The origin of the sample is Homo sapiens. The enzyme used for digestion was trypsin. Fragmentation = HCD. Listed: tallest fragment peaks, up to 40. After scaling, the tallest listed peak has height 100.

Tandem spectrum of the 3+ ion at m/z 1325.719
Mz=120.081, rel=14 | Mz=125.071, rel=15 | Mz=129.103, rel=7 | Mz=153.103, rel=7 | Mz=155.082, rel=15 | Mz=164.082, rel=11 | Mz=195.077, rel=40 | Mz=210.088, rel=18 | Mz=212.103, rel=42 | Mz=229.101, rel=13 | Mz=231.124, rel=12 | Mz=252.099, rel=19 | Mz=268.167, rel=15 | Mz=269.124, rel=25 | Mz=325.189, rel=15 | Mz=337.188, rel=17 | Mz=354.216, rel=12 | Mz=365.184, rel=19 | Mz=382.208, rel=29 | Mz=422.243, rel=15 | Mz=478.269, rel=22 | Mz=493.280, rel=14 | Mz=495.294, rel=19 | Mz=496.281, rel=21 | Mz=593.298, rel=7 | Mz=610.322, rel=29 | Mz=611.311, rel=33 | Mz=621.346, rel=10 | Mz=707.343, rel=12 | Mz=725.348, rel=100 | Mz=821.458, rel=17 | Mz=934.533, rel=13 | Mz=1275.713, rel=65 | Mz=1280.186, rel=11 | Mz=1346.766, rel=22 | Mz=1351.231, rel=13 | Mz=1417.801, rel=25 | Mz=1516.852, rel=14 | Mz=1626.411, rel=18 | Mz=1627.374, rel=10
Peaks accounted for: 422.243: y3 +FQK; 493.280: y4 +A; 621.346: y5 +Q; 821.458: y7 +SL; 934.533: y8 +L; 1275.713: y11 +PMI; 1346.766: y12 +A; 1417.801: y13 +A; 1516.852: y14 +V; 212.103: b2 +NP; 269.124: b3 +G; 382.208: b4 +L; 495.294: b5 +L; 610.322: b6 +D; 725.348: b7 +D; 129.103: y1-H2O; 195.077: b2-NH3; 252.099: b3-NH3; 365.184: b4-NH3; 478.269: b5-NH3; 593.298: b6-NH3; 707.343: b7-H2O; 354.216: a4; 155.082: internal-PG; 229.101: internal-PM; 268.167: internal-PGL; 325.189: internal-PNL; 496.281: internal-PGLLD; 120.081: Imm-F
Likeliest peptide: NPGLLDDPNLVVKINGKHYNWAVAAPMILSLQAFQK [90%]
Intensity explained: 80%